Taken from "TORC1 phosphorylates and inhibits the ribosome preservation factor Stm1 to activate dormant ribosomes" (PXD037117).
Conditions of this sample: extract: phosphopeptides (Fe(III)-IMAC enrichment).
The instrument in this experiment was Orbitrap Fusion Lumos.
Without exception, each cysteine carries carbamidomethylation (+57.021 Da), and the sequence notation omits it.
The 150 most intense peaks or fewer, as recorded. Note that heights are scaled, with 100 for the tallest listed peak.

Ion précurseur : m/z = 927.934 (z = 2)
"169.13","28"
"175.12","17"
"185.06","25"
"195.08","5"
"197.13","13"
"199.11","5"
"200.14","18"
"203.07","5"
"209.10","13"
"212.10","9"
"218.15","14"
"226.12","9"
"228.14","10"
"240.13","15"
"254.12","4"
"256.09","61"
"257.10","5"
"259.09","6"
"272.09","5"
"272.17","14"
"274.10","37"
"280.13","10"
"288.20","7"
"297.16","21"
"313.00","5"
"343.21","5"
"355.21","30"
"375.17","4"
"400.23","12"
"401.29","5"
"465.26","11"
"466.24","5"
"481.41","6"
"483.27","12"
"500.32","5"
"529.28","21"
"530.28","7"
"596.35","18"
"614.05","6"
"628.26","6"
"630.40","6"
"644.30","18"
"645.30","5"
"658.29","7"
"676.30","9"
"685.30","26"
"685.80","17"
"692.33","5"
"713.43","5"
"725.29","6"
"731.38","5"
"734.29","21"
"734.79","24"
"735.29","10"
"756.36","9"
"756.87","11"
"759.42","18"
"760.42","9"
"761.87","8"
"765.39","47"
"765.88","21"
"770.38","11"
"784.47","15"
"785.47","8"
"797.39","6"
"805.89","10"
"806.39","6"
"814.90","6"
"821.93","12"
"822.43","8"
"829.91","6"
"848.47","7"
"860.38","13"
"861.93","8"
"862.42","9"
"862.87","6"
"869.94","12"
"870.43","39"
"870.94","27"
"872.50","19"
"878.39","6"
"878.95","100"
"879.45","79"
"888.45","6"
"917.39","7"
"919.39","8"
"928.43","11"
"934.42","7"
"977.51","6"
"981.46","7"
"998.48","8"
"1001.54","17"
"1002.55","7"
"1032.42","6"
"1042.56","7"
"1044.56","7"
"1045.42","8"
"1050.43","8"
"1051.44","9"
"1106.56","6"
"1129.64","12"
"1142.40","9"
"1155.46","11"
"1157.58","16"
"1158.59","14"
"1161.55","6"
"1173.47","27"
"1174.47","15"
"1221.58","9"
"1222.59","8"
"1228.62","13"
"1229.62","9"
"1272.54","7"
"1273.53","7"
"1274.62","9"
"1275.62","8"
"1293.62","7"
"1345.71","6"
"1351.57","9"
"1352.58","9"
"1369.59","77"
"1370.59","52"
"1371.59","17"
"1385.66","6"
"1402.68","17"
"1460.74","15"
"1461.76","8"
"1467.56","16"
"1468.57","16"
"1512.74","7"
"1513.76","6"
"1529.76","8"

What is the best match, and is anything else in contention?
1) NLS[Phospho]DSEKELYIQHAK [confident, 98%]

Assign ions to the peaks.
- precursor-H3PO4++, 878.95
- precursor-H3PO4++ 13C, 879.45
- y13-H3PO4++, 765.39
- y3, 355.21
- b3-H3PO4, 297.16
- y13-H3PO4++ 13C, 765.88
- y7, 872.50
- y5, 596.35
- y6, 759.42
- a2, 200.14
- b12-H3PO4, 1402.68
- y8, 1001.54
- y12, 1460.74
- y2, 218.15
- y14-H3PO4++, 821.93
- y4, 483.27
- y9, 1129.64
- b13-H3PO4++, 770.38
- y4-H2O, 465.26
- b14-H3PO4++, 805.89
- b2, 228.14
- b11-H3PO4, 1274.62
- y6 13C, 760.42
- y14-H3PO4++ 13C, 822.43
- y13-H3PO4, 1529.76
- b11-H3PO4 13C, 1275.62
- b9-H3PO4, 998.48
- y12 13C, 1461.76
- y8 13C, 1002.55
- b10-H3PO4, 1161.55
- b14-H3PO4++ 13C, 806.39
- b6-H3PO4, 628.26
- y11, 1345.71
- y4-NH3, 466.24

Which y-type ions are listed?
y2, y3, y4, y5, y6, y7, y8, y9, y11 and y12.

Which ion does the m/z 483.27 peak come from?
The signal at m/z 483.27 corresponds to y4, namely the last 4 residues (QHAK), charge 1+.